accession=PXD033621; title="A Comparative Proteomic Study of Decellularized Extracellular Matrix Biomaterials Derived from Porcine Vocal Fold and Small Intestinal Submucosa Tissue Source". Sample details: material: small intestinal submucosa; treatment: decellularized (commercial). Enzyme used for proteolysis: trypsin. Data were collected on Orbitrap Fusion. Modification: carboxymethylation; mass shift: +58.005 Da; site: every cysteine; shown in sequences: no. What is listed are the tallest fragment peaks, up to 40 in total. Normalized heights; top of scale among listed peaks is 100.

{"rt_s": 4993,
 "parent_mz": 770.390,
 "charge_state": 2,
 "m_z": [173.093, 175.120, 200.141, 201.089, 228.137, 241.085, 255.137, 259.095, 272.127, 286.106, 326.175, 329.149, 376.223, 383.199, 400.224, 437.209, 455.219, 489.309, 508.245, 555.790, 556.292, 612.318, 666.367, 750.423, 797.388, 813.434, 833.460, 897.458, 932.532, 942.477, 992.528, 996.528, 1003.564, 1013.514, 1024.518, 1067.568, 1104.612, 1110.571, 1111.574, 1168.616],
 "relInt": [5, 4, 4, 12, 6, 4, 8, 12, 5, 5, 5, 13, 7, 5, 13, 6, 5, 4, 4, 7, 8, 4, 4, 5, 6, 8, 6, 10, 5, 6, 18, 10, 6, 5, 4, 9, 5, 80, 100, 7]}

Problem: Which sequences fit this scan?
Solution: EELTAVM[Oxidation]NFLTQK
Reliability: 99%

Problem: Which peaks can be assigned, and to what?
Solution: 241.09: b2-H2O, 259.10: b2, 376.22: y3, 455.22: b4-H2O, 489.31: y4, 750.42: y6, 833.46: y7-CH4SO, 897.46: y7, 932.53: y8-CH4SO, 996.53: y8, 1003.56: y9-CH4SO, 1067.57: y9, 1104.61: y10-CH4SO, 1168.62: y10

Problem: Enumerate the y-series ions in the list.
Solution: y3, y4, y6, y7, y8, y9 and y10.